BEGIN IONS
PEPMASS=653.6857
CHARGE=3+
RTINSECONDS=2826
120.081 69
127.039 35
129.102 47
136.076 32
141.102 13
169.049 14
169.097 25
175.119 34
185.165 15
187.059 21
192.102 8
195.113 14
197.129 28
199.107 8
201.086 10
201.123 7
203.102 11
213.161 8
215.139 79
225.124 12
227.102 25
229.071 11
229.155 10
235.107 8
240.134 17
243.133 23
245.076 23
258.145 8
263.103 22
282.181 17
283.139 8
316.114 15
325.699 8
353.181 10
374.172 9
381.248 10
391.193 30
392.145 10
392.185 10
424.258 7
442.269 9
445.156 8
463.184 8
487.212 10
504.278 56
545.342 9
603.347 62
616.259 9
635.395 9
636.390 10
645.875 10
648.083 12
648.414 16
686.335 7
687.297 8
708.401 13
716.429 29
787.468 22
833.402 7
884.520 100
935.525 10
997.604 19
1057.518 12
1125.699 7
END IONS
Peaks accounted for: 175.119 y1, 391.193 y3, 504.278 y4, 603.347 y5, 716.429 y6, 787.468 y7, 884.520 y8, 997.604 y9, 1125.699 y10, 243.133 b2, 225.124 b2-H2O, 616.259 b5-H2O, 687.297 b6-H2O, 1057.518 b9-H2O, 215.139 a2, 141.102 PA-CO internal, 169.097 PA internal, 185.165 IV-CO internal, 201.086 EA internal, 201.123 LS internal, 213.161 IV internal, 235.107 FD-CO internal, 240.134 EK-H2O internal, 245.076 DE internal, 258.145 EK internal, 263.103 FD internal, 282.181 LPA internal, 316.114 DEA internal, 381.248 PAIV internal, 392.145 FDE internal, 442.269 AEKL internal, 445.156 DEAE internal, 463.184 FDEA internal, 120.081 imm. F
Leading candidate: ELFDEAEKLPAIVLSER, probability 99%
Molecular formula: C88H143N21O29
Mass error: -0.4 ppm
Backbone bonds with an ion: 10 of 16
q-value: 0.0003
Measured neutral mass: 1958.035 Da
Residues whose order the peaks leave open: E1-L2, F3-E7, S15-E16

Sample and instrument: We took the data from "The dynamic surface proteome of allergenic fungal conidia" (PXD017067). Sample conditions: organism: Alternaria alternata; material: resting conidia. The sample was digested using trypsin. The peptides were measured on Q Exactive.